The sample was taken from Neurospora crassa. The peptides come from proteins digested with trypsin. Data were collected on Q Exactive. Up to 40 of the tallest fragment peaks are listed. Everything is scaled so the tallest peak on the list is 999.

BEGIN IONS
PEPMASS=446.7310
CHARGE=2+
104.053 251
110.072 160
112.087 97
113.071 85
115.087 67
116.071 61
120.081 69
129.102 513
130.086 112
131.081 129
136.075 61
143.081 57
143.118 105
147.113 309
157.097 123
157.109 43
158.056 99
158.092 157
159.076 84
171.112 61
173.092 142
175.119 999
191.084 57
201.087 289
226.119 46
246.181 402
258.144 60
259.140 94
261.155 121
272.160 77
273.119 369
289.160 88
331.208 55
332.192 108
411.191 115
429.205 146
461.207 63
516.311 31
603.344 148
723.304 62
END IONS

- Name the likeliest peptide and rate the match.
  ASMSAIANK 99%

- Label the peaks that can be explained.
  129.102 y1-H2O | 147.113 y1 | 104.053 immonium M | 603.344 y6 | 131.081 a2 | 261.155 y2 | 130.086 y1-NH3 | 332.192 y3 | 159.076 b2 | 272.160 internal-SAI | 516.311 y5

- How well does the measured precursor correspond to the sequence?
  The error is -1.1 ppm relative to the theoretical m/z of 446.7315.